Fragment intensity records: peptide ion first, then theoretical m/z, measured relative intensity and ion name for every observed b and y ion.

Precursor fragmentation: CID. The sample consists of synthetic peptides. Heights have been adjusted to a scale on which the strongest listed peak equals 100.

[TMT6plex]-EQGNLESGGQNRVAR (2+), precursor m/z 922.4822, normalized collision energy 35
345.22	4	y(3)
359.21	17	b(1)
472.75	4	y(9)^2
487.27	12	b(2)
501.33	2	y(4)
544.29	6	b(3)
615.37	2	y(5)
658.34	29	b(4)
679.35	4	y(13)^2
743.43	100	y(6)
750.37	27	b(12)^2
771.42	31	b(5)
799.91	12	b(13)^2
800.45	10	y(7)
835.43	44	b(14)^2
857.47	8	y(8)
900.46	85	b(6)
944.50	46	y(9)
987.49	12	b(7)
1044.52	6	b(8)
1073.54	6	y(10)
1101.54	4	b(9)
1186.63	6	y(11)
1229.60	10	b(10)
1343.64	8	b(11)
1357.69	4	y(13)
1485.75	4	y(14)
1499.74	6	b(12)
1598.81	4	b(13)
1669.85	21	b(14)

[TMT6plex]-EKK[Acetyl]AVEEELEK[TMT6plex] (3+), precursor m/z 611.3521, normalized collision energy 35
253.16	1	y(2)^2
329.21	3	b(3)^2
359.21	2	b(1)
364.73	5	b(4)^2
374.23	1	y(4)^2
376.28	58	y(1)
414.26	7	b(5)^2
438.75	2	y(5)^2
478.78	17	b(6)^2
487.31	14	b(2)
503.27	6	y(6)^2
505.32	100	y(2)
543.31	23	b(7)^2
552.80	4	y(7)^2
588.32	8	y(8)^2
618.40	41	y(3)
657.41	4	b(3)
664.37	82	b(9)^2
673.37	4	y(9)^2
728.89	62	b(10)^2
737.42	3	y(10)^2
747.45	26	y(4)
827.52	10	b(5)
876.49	9	y(5)
956.56	5	b(6)
1005.53	6	y(6)
1085.60	2	b(7)
1104.60	2	y(7)
1175.64	1	y(8)

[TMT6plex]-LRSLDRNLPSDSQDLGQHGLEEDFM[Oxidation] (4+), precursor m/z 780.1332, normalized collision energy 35
313.12	3	y(2)
407.75	1	b(5)^2
499.36	7	b(2)
571.31	1	b(13)^3
609.66	8	b(14)^3
647.89	4	b(9)^2
686.23	3	y(5)
691.41	1	b(10)^2
709.04	3	b(17)^3
748.92	7	b(11)^2
754.73	2	b(18)^3
811.34	7	y(14)^2
854.45	19	b(21)^3
856.34	1	y(7)
897.46	16	b(22)^3
913.98	9	b(14)^2
935.80	76	b(23)^3
960.90	1	y(17)^2
970.60	4	b(6)
984.83	100	b(24)^3
1063.06	2	b(17)^2

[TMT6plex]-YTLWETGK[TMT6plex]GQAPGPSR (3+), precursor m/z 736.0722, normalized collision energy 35
359.20	2	y(3)
393.23	16	b(1)
416.23	4	y(4)
494.28	16	b(2)
513.28	46	y(5)
563.83	18	y(9)^2
584.32	14	y(6)
592.34	12	y(10)^2
607.37	26	b(3)
642.86	100	y(11)^2
707.39	20	y(12)^2
712.37	6	y(7)
719.41	26	b(8)^2
747.92	16	b(9)^2
769.40	22	y(8)
793.44	18	b(4)
800.43	40	y(13)^2
811.95	92	b(10)^2
847.47	92	b(11)^2
856.97	32	y(14)^2
896.00	4	b(12)^2
907.49	64	y(15)^2
922.49	36	b(5)
924.51	26	b(13)^2
1016.55	38	b(15)^2
1023.53	8	b(6)
1080.56	2	b(7)
1126.65	2	y(9)
1183.67	6	y(10)
1284.72	4	y(11)